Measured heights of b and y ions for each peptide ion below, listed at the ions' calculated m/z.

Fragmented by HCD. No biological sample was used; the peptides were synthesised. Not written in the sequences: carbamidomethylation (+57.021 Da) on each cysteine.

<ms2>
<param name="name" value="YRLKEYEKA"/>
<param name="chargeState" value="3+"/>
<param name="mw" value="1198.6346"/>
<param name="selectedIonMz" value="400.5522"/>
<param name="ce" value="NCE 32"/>
<mz_values>218.15 281.18 320.17 345.70 347.19 427.23 433.26 491.75 510.26 561.35 639.30 690.39 853.46 982.50</mz_values>
<intensity_values>682 97 999 439 195 195 305 146 183 695 85 426 97 219</intensity_values>
<annotation>"y2" "b4++" "b2" "b5++" "y3" "b6++" "b3" "b7++" "y4" "b4" "y5" "b5" "b6" "b7"</annotation>
</ms2>

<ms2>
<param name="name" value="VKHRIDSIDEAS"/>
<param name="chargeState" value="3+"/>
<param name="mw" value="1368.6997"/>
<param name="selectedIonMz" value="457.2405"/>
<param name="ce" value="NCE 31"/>
<mz_values>106.05 177.09 228.17 365.23 375.22 418.74 475.28 521.33 532.80 597.32 632.84 634.41 749.44 836.47 949.56 1064.58 1193.63</mz_values>
<intensity_values>839 110 120 10 60 120 160 40 999 779 190 20 90 70 60 160 60</intensity_values>
<annotation>"y1" "y2" "b2" "b3" "b6++" "b7++" "b8++" "b4" "b9++" "b10++" "b11++" "b5" "b6" "b7" "b8" "b9" "b10"</annotation>
</ms2>

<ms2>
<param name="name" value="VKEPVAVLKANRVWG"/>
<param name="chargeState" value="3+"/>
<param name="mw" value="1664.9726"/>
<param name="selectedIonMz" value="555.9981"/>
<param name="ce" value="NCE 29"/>
<mz_values>228.17 262.12 357.21 415.74 472.28 517.29 521.81 557.33 606.86 624.37 631.33 655.39 702.37 719.91 723.44 783.96 830.46 943.55 1042.62 1113.65</mz_values>
<intensity_values>236 54 218 36 54 109 36 91 36 36 91 999 254 963 36 218 182 164 73 73</intensity_values>
<annotation>"b2" "y2" "b3" "y7++" "y8++" "y4" "y9++" "y10++" "y11++" "b6" "y5" "y12++" "y6" "y13++" "b7" "y14++" "y7" "y8" "y9" "y10"</annotation>
</ms2>